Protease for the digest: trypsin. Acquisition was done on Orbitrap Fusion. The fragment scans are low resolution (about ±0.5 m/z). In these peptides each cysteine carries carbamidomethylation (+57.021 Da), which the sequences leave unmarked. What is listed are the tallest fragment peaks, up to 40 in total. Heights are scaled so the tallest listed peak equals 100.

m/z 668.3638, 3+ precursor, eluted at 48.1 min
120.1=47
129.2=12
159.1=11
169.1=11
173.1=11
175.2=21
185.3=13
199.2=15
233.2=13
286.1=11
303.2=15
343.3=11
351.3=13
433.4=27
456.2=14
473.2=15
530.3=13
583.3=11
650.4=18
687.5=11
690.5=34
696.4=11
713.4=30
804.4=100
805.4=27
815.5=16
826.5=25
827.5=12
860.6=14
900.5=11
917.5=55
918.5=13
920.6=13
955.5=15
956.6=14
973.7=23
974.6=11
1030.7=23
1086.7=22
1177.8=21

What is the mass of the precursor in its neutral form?
Using (m/z − 1.00728) × 3, the mass is 2002.070 Da.

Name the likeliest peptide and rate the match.
1. EKLDNLIFIINCNLQR | 0.98

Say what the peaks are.
120.1	imm. F
175.2	y1
286.1	y2-NH3
303.2	y2
343.3	a3
530.3	y4
583.3	b5-NH3
690.5	y5
696.4	b6-NH3
713.4	b6
804.4	y6
805.4	y6+i
826.5	b7
827.5	b7+i
900.5	y7-NH3
917.5	y7
918.5	y7+i
973.7	b8
974.6	b8+i
1030.7	y8
1086.7	b9
1177.8	y9